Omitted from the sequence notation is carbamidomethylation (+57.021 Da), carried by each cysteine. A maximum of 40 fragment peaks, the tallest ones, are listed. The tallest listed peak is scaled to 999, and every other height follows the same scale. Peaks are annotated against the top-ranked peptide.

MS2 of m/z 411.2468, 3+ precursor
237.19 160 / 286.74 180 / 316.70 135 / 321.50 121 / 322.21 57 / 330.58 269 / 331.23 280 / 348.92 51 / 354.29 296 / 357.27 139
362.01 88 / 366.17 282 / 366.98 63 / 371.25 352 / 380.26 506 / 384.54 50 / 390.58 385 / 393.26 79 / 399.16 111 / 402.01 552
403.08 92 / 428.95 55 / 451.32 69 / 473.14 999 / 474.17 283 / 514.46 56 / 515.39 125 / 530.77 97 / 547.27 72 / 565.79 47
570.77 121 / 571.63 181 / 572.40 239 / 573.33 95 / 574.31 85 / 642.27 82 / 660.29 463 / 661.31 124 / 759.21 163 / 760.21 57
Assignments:
402.01 → y4
473.14 → y5 +A
237.19 → y5++
572.40 → y6 +V
286.74 → y6++
515.39 → y10++
565.79 → y11++ +T
547.27 → b5
660.29 → b6 +L
330.58 → b6++
759.21 → b7 +V
380.26 → b7++
642.27 → b6-H2O
371.25 → b7-H2O++
331.23 → y3 or b3
403.08 → y4 isotope
474.17 → y5 isotope
573.33 → y6 isotope
661.31 → b6 isotope
760.21 → b7 isotope
What it could be:
- TTKSELVAAIAK [confident]
Modified residues: none
Explained intensity: 67%
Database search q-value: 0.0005
Protein: DNA-binding protein (hupB_1, A0A1C0XDT8)
Protein positions: 2-13
Observed mass: 1230.719 Da
Order taken from the database: K3-E5, A9-K12

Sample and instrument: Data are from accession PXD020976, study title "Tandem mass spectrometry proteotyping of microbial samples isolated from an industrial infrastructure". Enzyme: trypsin. For these measurements the instrument was LTQ Orbitrap. Fragment masses are of low resolution, good to about 0.5 m/z.